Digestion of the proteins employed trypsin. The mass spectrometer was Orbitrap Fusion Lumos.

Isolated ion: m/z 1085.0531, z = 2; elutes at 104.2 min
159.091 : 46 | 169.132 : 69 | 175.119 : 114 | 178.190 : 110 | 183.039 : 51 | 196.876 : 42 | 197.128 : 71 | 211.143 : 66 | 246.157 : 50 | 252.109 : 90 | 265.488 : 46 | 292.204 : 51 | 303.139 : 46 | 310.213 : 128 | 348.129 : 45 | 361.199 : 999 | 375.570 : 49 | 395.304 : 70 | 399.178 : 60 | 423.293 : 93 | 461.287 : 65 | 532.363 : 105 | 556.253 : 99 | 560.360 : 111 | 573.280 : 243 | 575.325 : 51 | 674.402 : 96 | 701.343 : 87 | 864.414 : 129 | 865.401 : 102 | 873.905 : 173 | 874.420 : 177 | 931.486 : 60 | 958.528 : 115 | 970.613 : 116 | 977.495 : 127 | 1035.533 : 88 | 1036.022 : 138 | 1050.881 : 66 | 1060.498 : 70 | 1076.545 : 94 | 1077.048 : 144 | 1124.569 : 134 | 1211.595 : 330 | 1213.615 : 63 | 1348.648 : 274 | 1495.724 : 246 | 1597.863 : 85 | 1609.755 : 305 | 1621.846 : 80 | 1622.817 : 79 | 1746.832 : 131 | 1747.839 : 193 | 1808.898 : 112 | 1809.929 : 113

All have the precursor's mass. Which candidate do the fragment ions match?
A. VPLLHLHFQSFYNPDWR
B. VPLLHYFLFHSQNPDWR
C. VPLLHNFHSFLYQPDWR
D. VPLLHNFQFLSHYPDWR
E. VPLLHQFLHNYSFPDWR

The answer is C. Number of matched b and y ions: 12 for A, 12 for B, 21 for C, 15 for D and 12 for E.

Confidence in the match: high
Marked peaks:
- y2, 361.20
- y9, 1211.60
- y12, 1609.76
- y10, 1348.65
- y11, 1495.72
- y4, 573.28
- y13 isotope, 1747.84
- y13++, 873.91
- precursor-NH3++ isotope, 1077.05
- y8, 1124.57
- y13, 1746.83
- y6, 864.41
- b3, 310.21
- y7, 977.50
- b8, 958.53
- y1, 175.12
- b15, 1808.90
- b5, 560.36
- a5, 532.36
- y13-NH3++, 865.40
- y4-NH3, 556.25
- b6, 674.40
- precursor-NH3++, 1076.55
- b4, 423.29
- internal HN, 252.11
- y16++, 1035.53
- y5, 701.34
- b2, 197.13
- a4, 395.30
- a2, 169.13
- internal PL, 211.14
- internal PLLH, 461.29
- internal HNF, 399.18
- b3-H2O, 292.20
- imm W, 159.09